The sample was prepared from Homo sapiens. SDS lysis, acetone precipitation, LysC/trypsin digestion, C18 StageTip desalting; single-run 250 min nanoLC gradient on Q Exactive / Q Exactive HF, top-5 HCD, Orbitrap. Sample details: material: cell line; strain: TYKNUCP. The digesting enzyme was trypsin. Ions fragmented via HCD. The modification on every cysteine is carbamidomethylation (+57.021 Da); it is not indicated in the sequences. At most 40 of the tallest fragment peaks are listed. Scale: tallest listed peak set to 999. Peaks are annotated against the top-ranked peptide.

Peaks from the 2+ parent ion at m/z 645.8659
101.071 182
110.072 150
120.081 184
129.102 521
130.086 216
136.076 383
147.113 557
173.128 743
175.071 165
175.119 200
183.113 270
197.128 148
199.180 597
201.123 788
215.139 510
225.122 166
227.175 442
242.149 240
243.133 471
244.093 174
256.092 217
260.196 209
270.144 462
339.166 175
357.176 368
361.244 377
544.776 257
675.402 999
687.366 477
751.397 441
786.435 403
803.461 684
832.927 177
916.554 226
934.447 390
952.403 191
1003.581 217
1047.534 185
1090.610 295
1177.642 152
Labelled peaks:
Imm-Q 101.071
y1-18 129.102
y1-17 130.086
y1 147.113
a2 173.128
SS internal 175.071
b2-18 183.113
TL-18 internal 197.128
b2 201.123
TL internal 215.139
LQ internal 242.149
y2 260.196
b3-18 270.144
b4-18 357.176
y3 361.244
y7 675.402
y8-17 786.435
y8 803.461
y10 1003.581
y11 1090.610
y12 1177.642
Call: LSSSLQGSAVTLK
Match probability: 99%
Formula: C55H99N15O20 | Calculated mass: 1289.7191 Da | Protein: Dual specificity protein phosphatase CDC14A (CDC14A, Q9UNH5) | Order not fixed by the main ion series: S4-L5, G7-V10